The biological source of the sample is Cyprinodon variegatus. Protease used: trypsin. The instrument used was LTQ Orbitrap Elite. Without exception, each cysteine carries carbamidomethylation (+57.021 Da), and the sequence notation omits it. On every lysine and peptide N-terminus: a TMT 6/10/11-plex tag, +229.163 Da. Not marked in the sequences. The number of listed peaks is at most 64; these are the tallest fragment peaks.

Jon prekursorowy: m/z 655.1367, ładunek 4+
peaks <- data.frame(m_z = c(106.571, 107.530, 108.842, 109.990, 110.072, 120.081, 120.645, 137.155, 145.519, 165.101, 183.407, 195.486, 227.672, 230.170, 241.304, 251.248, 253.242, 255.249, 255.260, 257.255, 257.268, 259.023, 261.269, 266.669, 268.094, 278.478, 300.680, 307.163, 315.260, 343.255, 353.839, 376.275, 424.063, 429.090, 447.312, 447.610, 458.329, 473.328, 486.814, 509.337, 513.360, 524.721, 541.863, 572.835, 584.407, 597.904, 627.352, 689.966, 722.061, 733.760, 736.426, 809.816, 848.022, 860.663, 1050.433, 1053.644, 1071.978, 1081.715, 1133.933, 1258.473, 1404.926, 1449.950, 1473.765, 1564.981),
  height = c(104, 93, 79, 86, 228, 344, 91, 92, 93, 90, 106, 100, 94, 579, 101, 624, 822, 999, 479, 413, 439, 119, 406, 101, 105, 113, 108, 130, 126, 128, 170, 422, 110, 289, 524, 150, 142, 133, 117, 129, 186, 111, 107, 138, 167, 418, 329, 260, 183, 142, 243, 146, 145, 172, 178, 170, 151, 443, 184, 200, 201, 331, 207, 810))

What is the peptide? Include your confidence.
IVAPGKGILAADESTGTMAK
Certainty: secure

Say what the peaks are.
376.275 (y1), 447.312 (y2), 736.426 (y5), 343.255 (b1), 513.360 (b3), 1081.715 (b7), 597.904 (b8^2+), 689.966 (b10^2+), 1449.950 (b11), 1564.981 (b12), 315.260 (a1), 230.170 (cleaved tag)

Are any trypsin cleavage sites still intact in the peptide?
The chain stayed uncut after K6, which makes 1.

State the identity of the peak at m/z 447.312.
m/z 447.312: y2, the last 2 residues (AK), charge 1+.

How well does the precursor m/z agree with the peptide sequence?
Compared with the calculated m/z (655.1355), the error amounts to +1.8 ppm.